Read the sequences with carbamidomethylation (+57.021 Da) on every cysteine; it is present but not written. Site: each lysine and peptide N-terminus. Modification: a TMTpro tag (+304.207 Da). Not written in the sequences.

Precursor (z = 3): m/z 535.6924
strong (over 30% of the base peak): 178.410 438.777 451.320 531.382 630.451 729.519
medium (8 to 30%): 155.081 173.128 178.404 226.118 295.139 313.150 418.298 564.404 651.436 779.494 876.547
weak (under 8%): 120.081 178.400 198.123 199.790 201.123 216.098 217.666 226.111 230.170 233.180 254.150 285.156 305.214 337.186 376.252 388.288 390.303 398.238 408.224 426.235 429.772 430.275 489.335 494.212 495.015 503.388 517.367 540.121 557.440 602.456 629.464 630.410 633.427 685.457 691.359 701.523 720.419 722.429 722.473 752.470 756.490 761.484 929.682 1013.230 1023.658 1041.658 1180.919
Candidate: LLVVPGASIK (prob. 99%)
Modifications: only the fixed ones; Formula: C63[13C]14H135N13[15N]4O18; Monoisotopic mass: 1604.0522 Da; Precursor mass error: +2.0 ppm; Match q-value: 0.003; Peptide ends: one end was not made by the enzyme
Fragment annotation: 451.320 y1; 564.404 y2; 651.436 y3; 722.473 y4; 779.494 y5; 876.547 y6; 438.777 y6^2; 418.298 b1; 531.382 b2; 630.451 b3; 729.519 b4; 1041.658 b8; 633.427 y3-H2O; 761.484 y5-H2O; 429.772 y6-H2O^2; 1023.658 b8-H2O; 390.303 a1; 503.388 a2; 602.456 a3; 701.523 a4; 155.081 PG internal; 173.128 SI-CO internal; 201.123 SI internal; 216.098 GAS internal; 226.118 PGA internal; 254.150 VPG internal; 313.150 PGAS internal; 426.235 PGASI internal; 305.214 cleaved tag

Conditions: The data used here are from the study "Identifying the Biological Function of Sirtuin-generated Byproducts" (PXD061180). The sample analysed here came from Homo sapiens. The peptides result from digestion with trypsin. Data were collected with HCD fragmentation on Orbitrap Fusion Lumos.